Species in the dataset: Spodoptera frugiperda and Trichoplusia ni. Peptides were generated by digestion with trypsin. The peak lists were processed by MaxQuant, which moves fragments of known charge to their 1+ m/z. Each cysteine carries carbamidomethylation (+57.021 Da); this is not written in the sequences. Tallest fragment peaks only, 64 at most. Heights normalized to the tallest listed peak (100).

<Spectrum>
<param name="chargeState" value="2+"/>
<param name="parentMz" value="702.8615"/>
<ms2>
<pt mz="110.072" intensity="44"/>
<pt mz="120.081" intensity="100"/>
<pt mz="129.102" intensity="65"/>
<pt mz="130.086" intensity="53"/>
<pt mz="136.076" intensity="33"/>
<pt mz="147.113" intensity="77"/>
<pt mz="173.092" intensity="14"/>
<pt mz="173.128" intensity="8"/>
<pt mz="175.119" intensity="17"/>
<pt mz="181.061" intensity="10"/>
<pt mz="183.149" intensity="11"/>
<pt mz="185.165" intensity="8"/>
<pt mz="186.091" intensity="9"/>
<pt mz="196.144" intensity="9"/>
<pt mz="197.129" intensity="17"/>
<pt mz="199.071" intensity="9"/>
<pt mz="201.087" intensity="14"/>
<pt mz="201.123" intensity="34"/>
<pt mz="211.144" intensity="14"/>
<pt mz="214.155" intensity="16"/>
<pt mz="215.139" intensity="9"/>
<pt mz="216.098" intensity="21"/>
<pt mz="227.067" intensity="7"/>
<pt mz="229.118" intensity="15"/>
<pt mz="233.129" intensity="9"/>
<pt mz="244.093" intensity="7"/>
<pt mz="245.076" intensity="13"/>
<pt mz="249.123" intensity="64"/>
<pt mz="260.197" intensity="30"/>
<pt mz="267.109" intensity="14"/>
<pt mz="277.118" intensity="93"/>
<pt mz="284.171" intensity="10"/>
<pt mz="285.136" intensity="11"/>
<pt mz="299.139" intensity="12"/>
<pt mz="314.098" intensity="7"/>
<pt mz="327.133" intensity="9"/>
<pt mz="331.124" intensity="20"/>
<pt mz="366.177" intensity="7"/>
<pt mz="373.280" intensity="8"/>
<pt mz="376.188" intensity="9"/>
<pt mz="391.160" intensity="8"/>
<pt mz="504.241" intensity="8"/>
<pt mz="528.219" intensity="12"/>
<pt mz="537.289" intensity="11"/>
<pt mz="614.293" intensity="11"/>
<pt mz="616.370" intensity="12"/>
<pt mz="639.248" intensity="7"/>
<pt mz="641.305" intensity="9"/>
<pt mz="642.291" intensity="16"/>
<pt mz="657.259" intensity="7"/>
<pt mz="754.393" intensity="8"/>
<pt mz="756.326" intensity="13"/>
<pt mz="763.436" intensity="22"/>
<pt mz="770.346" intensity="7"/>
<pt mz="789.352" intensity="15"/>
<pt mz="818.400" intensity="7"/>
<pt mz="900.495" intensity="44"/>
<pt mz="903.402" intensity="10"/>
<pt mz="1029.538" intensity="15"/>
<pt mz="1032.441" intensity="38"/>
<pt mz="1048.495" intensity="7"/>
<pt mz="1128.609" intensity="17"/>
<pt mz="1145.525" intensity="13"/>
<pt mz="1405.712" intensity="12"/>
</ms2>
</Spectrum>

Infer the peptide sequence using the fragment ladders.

The precursor ion at m/z 702.8615 carries charge 2+, so its neutral mass is 1403.708 Da.

y ions: C-terminus first, starting mass water plus a proton (19.018):
y1 147.113: +128.095 = K
y2 260.197: +113.084 = L/I
y3 373.280: +113.083 = L/I
y5 616.370: +243.090 = maybe D + Q, or E + N, or G + W; order not shown
y6 763.436: +147.066 = F
y7 900.495: +137.059 = H
y8 1029.538: +129.043 = E
y9 1128.609: +99.071 = V
The whole peptide (MH+) lies 276.11 above the last y ion, matching maybe E + F; order not shown

b-ion series, N-terminus onward, starting at 1.007 (a proton):
b2 277.118: +276.111 = maybe E + F; order not shown
b3 376.188: +99.070 = V
b5 642.291: +266.103 = maybe E + H; order not shown
b6 789.352: +147.061 = F
b7 903.402: +114.050 = N
b8 1032.441: +129.039 = E
b9 1145.525: +113.084 = L/I
Step from the last b ion to MH+ less water: 241.18 = maybe K + L/I; order not shown

Reading, N- to C-terminus: (276.111 Da)VEHFNELLK (unresolved stretches are given as masses). L = Leu or Ile.

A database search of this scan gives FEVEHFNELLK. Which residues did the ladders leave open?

The gap of 276.111 is FE, calculated 276.111.
Calculated mass 1403.709 Da; observed 1403.708 Da.

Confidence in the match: 99%
Fragment matches: 147.113 -> y1 | 260.197 -> y2 | 373.280 -> y3 | 616.370 -> y5 | 763.436 -> y6 | 900.495 -> y7 | 1029.538 -> y8 | 1128.609 -> y9 | 277.118 -> b2 | 376.188 -> b3 | 642.291 -> b5 | 789.352 -> b6 | 903.402 -> b7 | 1032.441 -> b8 | 1145.525 -> b9 | 129.102 -> y1-H2O | 130.086 -> y1-NH3 | 249.123 -> a2 | 614.293 -> a5 | 201.123 -> internal EV-CO | 216.098 -> internal NE-CO | 229.118 -> internal EV | 244.093 -> internal NE | 267.109 -> internal EH | 285.136 -> internal HF | 366.177 -> internal VEH | 391.160 -> internal FNE | 528.219 -> internal EHFN | 110.072 -> Imm-H | 120.081 -> Imm-F